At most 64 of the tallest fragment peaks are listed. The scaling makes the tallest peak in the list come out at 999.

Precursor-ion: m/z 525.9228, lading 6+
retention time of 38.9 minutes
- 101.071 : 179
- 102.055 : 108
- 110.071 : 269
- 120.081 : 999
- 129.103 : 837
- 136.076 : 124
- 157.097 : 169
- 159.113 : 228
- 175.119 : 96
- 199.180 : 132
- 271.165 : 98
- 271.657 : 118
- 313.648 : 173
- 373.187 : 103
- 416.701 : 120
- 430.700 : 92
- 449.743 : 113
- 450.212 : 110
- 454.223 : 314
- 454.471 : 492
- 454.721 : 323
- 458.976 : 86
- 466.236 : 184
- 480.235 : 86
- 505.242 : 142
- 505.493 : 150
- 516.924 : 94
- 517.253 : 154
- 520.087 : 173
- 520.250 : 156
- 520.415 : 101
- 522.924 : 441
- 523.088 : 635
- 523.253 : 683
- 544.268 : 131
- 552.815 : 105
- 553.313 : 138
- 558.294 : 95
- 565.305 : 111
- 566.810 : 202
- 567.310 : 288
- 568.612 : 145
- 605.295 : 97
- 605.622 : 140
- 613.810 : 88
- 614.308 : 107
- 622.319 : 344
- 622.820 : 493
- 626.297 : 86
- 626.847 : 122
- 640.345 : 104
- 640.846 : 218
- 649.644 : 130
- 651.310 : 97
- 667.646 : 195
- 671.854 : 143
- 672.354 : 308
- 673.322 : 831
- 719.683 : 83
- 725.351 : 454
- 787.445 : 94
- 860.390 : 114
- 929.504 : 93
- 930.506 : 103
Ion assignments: imm(Q) 101.071, a1 102.055, imm(H) 110.071, imm(F) 120.081, y1 175.119, y4-NH3^2 271.657, b5-H2O^2 313.648, b7-H2O^2 430.700, y7-NH3^2 449.743, y11^3 480.235, y12^3 522.924, parent-NH3^6 523.088, parent-NH3^6 iso1 523.253, y13^3 568.612, b5-H2O 626.297, y15^3 649.644, b12-H2O^2 651.310, y16^3 673.322, y18^3 725.351, y6 787.445, b7-H2O 860.390
Interpretation: EKDRDFSVGVADQHQQEEHQLDQQKR
Estimated confidence: probable
Other contenders: -
Elemental formula: C130H204N44O48
Mass error: +1.8 ppm
Share of listed intensity explained: 43%
Backbone bonds with an ion: 8 of 25
Observed mass: 3149.493 Da

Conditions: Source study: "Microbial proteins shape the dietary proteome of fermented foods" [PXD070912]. Recorded for this sample: material: tempeh; extract: SDS lysate, S-Trap tryptic peptides. Protein digestion was performed with trypsin. The instrument in this experiment was Orbitrap Exploris 480; ions were fragmented by HCD.